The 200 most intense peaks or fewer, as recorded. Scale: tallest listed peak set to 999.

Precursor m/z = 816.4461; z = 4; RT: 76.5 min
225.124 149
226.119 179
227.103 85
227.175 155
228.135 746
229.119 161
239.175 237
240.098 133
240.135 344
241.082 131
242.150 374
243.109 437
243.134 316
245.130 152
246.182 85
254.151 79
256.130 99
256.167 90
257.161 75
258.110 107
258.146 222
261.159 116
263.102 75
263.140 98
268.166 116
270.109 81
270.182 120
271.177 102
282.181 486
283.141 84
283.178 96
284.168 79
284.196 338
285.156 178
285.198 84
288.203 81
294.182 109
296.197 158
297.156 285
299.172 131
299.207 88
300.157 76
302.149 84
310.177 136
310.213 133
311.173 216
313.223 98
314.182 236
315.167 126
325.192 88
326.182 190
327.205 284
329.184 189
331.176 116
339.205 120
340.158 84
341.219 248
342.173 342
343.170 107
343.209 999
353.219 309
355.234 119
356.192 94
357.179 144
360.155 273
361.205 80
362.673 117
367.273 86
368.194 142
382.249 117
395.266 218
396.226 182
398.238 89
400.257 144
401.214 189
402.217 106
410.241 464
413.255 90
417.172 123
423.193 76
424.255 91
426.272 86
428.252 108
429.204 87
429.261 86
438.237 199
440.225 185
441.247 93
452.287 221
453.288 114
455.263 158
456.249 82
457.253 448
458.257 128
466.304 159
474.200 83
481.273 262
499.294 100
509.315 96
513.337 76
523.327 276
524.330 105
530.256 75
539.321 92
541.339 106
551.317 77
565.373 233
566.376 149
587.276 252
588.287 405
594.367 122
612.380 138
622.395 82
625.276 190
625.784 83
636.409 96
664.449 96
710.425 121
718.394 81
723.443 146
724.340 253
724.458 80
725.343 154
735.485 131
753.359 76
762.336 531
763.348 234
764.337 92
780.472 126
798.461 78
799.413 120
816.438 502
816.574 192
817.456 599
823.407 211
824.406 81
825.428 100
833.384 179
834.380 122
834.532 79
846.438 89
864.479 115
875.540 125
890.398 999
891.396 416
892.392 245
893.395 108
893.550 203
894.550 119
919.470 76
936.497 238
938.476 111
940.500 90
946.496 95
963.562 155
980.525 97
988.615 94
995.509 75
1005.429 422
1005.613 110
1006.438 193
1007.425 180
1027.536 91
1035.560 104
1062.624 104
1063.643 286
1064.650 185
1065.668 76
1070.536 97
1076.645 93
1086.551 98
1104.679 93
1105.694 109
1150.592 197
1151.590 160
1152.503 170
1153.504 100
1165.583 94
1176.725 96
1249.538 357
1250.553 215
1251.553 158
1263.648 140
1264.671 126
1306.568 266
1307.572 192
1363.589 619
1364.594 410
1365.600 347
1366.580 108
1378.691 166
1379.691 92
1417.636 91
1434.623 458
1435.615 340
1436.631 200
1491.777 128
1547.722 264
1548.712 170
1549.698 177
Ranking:
1. GIIGSIAPLAIGLVVGANVLAGGPFDGAC(+71.04)MNPAR, strong
Modified residues: propionamide on C29
Molecular formula: C145H240N40O41S2
Theoretical neutral mass: 3261.7366 Da
Backbone bonds with an ion: 21 of 33
Order not fixed by the main ion series: G1-I3, P8-A10, I11-G12, V14-V19, P32-R34
Ion assignments: 228.14 [int. VGA], 240.14 [int. IGS-H2O], 242.15 [int. AIG], 243.11 [int. GAN], 256.17 [int. VVG], 258.15 [int. IGS], 270.18 [int. GLV], 282.18 [int. IAP], 283.14 [int. NPA], 284.20 [b3], 285.16 [int. ANV], 285.20 [b3 isotope], 299.17 [int. LAGG], 302.15 [int. GPF], 313.22 [a4], 326.18 [y3-NH3], 327.21 [int. NVL], 329.18 [int. GSIA], 341.22 [b4], 343.21 [y3], 353.22 [int. APLA], 355.23 [int. LAIG], 360.16 [int. PFD], 395.27 [int. IAPL], 398.24 [int. ANVL], 400.26 [a5], 410.24 [b5-H2O], 428.25 [b5], 440.23 [y4-NH3], 452.29 [int. PLAIG], 453.29 [int. PLAIG isotope], 457.25 [y4], 458.26 [y4 isotope], 513.34 [a6], 523.33 [b6-H2O], 524.33 [b6-H2O isotope], 541.34 [b6], 565.37 [int. PLAIGL], 566.38 [int. PLAIGL isotope], 588.29 [y5], 594.37 [b7-H2O], 612.38 [b7], 625.28 [y11++], 625.78 [y11++ isotope], 762.34 [y6], 816.44 [p++++], 833.38 [y7], 834.38 [y7 isotope], 875.54 [b10-H2O], 890.40 [y8], 891.40 [y8 isotope], 892.39 [y8 2nd isotope], 893.40 [y8 3rd isotope], 893.55 [b10], 894.55 [b10 isotope], 988.62 [b11-H2O], 1005.43 [y9], 1006.44 [y9 isotope], 1063.64 [b12], 1064.65 [b12 isotope], 1152.50 [y10], 1153.50 [y10 isotope], 1176.73 [b13], 1249.54 [y11], 1306.57 [y12], 1307.57 [y12 isotope], 1363.59 [y13], 1364.59 [y13 isotope], 1365.60 [y13 2nd isotope], 1434.62 [y14], 1435.62 [y14 isotope], 1436.63 [y14 2nd isotope], 1547.72 [y15]

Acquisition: Digestion was done with trypsin. The fragments were produced by HCD.